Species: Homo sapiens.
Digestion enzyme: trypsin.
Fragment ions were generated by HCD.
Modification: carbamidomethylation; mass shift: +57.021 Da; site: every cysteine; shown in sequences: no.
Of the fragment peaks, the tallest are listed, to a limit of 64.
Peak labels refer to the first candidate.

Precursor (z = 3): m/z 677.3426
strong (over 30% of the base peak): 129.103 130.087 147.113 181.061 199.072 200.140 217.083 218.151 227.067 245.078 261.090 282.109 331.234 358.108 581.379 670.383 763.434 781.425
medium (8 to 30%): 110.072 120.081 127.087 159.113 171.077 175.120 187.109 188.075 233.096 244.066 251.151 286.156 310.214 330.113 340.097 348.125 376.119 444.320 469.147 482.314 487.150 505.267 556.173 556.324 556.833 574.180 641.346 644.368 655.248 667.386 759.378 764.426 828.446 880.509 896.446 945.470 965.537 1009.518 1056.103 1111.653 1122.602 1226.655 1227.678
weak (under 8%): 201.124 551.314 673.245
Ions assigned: 147.11 = y1 +K, 218.15 = y2 +A, 331.23 = y3 +I, 444.32 = y4 +L, 581.38 = y5 +H, 1111.65 = y9, 556.32 = y9(2+), 670.38 = y11(2+) +LD, 763.43 = y13(2+) +SV, 245.08 = b2 +ED, 376.12 = b3 +M, 129.10 = y1-18, 130.09 = y1-17, 200.14 = y2-18, 201.12 = y2-17, 965.54 = y8-18, 227.07 = b2-18, 358.11 = b3-18, 487.15 = b4-18, 574.18 = b5-18, 673.25 = b6-18, 217.08 = a2, 348.13 = a3, 159.11 = int(SV-28), 187.11 = int(SV), 233.10 = int(ME-28), 251.15 = int(HL), 261.09 = int(ME), 110.07 = immonium H
Best candidate: EDMESVLDKMRDHLIAK
ID confidence: 0.99
Modified residues: none | Molecular formula: C85H144N24O29S2 | Monoisotopic mass: 2028.9972 Da | Explained intensity: 64% | Bonds covered: 10 of 16 | Source protein: Signal recognition particle receptor subunit alpha (SRPRA, P08240) | Protein positions: 336-352 | Organism: Homo sapiens